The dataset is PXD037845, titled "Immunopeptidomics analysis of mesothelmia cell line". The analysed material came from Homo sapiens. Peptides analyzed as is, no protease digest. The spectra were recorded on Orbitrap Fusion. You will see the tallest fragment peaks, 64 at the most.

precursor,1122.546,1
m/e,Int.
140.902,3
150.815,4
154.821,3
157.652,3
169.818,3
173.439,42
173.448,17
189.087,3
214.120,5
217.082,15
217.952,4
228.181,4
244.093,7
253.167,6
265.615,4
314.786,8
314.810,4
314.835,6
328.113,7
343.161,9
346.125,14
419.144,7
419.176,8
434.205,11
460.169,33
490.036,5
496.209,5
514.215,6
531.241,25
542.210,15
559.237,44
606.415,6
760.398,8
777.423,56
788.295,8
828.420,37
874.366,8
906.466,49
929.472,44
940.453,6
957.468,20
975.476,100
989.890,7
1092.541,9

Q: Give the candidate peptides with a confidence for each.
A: SEENVIREF, 99%

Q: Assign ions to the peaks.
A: 777.423 y6, 906.466 y7 +E, 217.082 b2 +SE, 346.125 b3 +E, 460.169 b4 +N, 559.237 b5 +V, 828.420 b7 +IR, 957.468 b8 +E, 760.398 y6-NH3, 542.210 b5-NH3, 189.087 a2, 531.241 a5, 929.472 a8, 214.120 internal NV, 244.093 internal EN, 343.161 internal ENV

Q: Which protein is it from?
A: Thioredoxin-related transmembrane protein 2 (TMX2, Q9Y320), residues 247 to 255.

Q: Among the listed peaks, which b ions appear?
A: b2, b3, b4, b5, b7 and b8.